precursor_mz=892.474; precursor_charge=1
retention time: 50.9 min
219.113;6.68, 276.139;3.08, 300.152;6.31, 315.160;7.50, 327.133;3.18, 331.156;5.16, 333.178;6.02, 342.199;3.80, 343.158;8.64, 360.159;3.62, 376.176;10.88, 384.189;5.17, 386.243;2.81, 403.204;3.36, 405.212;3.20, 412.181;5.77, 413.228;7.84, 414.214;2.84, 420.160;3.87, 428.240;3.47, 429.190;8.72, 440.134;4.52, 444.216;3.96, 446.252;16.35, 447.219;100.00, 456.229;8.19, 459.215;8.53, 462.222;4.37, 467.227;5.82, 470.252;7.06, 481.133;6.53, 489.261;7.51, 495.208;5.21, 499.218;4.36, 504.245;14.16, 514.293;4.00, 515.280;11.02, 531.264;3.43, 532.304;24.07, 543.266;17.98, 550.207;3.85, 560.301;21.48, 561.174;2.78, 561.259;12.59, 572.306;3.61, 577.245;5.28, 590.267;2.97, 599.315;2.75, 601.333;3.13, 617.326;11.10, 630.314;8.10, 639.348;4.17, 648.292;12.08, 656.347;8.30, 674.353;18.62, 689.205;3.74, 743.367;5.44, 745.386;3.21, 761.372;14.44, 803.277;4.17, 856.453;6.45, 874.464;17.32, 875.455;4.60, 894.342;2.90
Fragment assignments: y4 (333.178) | y5 (446.252) | y8 (745.386) | b2 (219.113) | b4 (447.219) | b5 (560.301) | b6 (617.326) | b7 (674.353) | b8 (761.372) | y4-H2O (315.160) | y5-H2O (428.240) | y6-H2O (543.266) | b6-H2O (599.315) | b7-H2O (656.347) | b8-H2O (743.367) | a5 (532.304) | parent-H2O (874.464) | parent-NH3 (875.455) | internal AID (300.152) | internal IDI (342.199) | internal DIGG (343.158)
Candidate: FAIDIGGSL
Confidence in the match: confident, 99%
Other possibilities: none in contention
PTMs: none
Share of listed intensity explained: 56%
From protein: 4'-phosphopantetheine phosphatase (PANK4, Q9NVE7)
Protein's organism: Homo sapiens
Stretches of unproven order: I3-D4

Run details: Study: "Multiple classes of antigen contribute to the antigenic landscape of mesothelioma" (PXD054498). The sample originates from Homo sapiens. The sample: material: pleural effusion cells; clinical group: epithelioid malignant pleural mesothelioma; extract: HLA class I peptides (W6/32 immunoprecipitation). Measurement was carried out with no protease digestion. These spectra were measured on Bruker Daltonics timsTOF series.